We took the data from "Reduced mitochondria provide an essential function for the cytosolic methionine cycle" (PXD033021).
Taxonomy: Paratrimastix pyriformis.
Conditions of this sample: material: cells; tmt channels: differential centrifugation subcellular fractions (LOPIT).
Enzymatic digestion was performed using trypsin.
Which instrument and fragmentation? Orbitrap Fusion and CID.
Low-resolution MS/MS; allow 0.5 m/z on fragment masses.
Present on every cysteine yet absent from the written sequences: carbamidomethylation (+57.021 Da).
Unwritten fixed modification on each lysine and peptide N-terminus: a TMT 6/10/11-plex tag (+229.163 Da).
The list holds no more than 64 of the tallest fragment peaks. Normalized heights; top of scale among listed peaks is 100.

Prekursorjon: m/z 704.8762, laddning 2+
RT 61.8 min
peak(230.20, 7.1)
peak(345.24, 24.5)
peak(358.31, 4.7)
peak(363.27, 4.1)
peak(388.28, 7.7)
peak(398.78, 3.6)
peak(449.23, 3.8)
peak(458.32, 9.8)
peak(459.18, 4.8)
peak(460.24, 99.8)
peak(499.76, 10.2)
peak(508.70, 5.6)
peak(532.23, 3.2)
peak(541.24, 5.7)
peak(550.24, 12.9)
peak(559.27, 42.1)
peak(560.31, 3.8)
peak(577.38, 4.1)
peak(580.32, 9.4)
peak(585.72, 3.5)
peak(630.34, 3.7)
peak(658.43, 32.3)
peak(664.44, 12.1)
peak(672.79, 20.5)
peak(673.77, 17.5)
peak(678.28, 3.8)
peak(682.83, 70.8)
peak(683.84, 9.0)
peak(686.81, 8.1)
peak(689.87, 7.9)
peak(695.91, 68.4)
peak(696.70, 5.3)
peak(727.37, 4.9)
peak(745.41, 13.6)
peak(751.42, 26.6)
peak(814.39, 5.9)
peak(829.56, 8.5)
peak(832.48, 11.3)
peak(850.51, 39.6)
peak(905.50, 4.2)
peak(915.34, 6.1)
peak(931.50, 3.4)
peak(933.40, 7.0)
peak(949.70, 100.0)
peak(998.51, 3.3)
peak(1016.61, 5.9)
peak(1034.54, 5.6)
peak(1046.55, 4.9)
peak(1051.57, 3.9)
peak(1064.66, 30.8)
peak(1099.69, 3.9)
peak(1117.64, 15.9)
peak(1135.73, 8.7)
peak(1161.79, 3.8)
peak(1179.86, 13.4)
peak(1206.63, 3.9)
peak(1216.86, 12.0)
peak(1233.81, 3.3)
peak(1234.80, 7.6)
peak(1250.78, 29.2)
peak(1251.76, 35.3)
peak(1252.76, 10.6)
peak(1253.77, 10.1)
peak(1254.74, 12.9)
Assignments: b1 at 345.24 | y3-NH3 at 358.31 | y4-H2O at 458.32 | b2 at 460.24 | b3-H2O at 541.24 | b3 at 559.27 | y5 at 577.38 | a4 at 630.34 | b4 at 658.43 | y6 at 664.44 | precursor-H2O²⁺ at 695.91 | b5-H2O at 727.37 | b5 at 745.41 | y7 at 751.42 | b6-H2O at 814.39 | b6 at 832.48 | y8 at 850.51 | a7 at 905.50 | y9-H2O at 931.50 | b7 at 933.40 | y9 at 949.70 | b8-H2O at 1016.61 | b8 at 1034.54 | y10-H2O at 1046.55 | y10 at 1064.66 | b9-H2O at 1117.64 | b9 at 1135.73 | a10 at 1206.63 | b10 at 1234.80
Suggested sequence: DDVVSSTTTVR - 0.99
PTMs: only the fixed ones; Molecular formula: C55[13C]4H102N15[15N]O23; Monoisotopic mass: 1407.7408 Da; Precursor mass error: -2.1 ppm; Matched intensity: 62%; Backbone bonds with an ion: 10 of 10; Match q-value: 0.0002; Protein's organism: Paratrimastix pyriformis